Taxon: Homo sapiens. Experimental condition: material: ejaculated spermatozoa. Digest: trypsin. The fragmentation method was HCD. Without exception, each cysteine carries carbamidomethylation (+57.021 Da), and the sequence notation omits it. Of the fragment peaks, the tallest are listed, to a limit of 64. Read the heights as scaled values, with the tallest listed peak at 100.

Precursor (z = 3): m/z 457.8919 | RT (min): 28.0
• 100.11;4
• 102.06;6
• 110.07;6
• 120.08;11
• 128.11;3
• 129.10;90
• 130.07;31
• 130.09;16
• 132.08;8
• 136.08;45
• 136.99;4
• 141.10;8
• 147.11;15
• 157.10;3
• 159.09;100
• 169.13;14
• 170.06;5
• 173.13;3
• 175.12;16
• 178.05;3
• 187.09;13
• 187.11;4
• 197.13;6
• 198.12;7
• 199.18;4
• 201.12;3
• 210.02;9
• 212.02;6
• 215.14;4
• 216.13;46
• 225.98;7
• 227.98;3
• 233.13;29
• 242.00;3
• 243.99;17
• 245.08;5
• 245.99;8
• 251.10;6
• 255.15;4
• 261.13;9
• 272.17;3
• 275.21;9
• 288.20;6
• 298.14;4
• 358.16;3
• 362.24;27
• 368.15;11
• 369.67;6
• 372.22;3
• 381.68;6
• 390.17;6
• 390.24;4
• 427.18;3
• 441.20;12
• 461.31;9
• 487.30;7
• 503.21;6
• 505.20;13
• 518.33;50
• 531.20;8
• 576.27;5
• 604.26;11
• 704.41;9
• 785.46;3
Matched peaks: [(147.11, "y1 +K"), (275.21, "y2 +K"), (362.24, "y3 +S"), (461.31, "y4 +V"), (518.33, "y5 +G"), (704.41, "y6 +W"), (261.13, "b2 +M[Oxidation]I"), (390.17, "b3 +E"), (505.20, "b4 +D"), (129.10, "y1-18"), (130.09, "y1-17"), (197.13, "b2-64"), (441.20, "b4-64"), (604.26, "b5-64"), (233.13, "a2"), (157.10, "int. GV"), (187.11, "int. VS"), (198.12, "int. SK-18"), (216.13, "int. SK"), (245.08, "int. ED"), (358.16, "int. IED"), (372.22, "int. GVSK"), (102.06, "immonium E"), (136.08, "immonium Y"), (159.09, "immonium W")]
Top hit: M[Oxidation]IEDYWGVSKK
P(correct): 99%
Elemental formula: C62H94N14O19S
Monoisotopic mass: 1370.6540 Da
Error: -0.1 ppm
Share of listed intensity explained: 66%
Bonds covered: 9 of 10
From protein: Dynein axonemal heavy chain 3 (DNAH3, Q8TD57)
Species: Homo sapiens
Measured neutral mass: 1370.654 Da